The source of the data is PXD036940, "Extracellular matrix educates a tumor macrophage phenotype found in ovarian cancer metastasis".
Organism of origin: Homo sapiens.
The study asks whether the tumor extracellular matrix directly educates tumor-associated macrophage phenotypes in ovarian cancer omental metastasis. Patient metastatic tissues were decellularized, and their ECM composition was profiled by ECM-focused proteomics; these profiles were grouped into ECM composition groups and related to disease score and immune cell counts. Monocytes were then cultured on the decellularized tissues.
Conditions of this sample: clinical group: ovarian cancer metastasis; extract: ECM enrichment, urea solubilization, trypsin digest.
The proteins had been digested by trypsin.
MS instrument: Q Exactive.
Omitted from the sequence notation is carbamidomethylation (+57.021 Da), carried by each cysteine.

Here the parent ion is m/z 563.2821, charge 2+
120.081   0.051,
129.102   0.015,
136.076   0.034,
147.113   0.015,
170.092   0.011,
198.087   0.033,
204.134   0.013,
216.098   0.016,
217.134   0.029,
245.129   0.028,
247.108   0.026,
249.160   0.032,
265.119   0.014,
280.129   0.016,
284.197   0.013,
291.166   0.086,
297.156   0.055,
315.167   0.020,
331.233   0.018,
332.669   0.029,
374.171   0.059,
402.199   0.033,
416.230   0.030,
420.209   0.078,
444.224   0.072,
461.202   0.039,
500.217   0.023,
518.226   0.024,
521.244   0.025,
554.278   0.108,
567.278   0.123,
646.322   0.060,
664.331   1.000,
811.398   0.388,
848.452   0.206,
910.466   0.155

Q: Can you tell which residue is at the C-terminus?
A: Lysine (K)

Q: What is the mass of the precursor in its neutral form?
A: The calculation (m/z − 1.00728) × 2 returns 1124.550 Da.

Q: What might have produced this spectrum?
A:
  QSVFPFESGK 0.99

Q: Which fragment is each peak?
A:
120.081: immonium F
129.102: y1-18
147.113: y1
198.087: b2-18
204.134: y2
216.098: b2
217.134: int FP-28
245.129: int FP
291.166: y3
297.156: b3-18
315.167: b3
332.669: y6^2
374.171: int PFE
402.199: y4-18
420.209: y4
444.224: b4-18
461.202: int PFES
518.226: int PFESG
554.278: precursor-18^2
567.278: y5
646.322: y6-18
664.331: y6
811.398: y7
910.466: y8

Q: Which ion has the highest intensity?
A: The signal at m/z 664.331 corresponds to y6, namely the last 6 residues (PFESGK), charge 1+.

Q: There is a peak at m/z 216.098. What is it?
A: m/z 216.098: b2, the first 2 residues (QS), charge 1+.

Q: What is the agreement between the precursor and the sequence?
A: The deviation from the calculated m/z of 563.2824 is -0.5 ppm.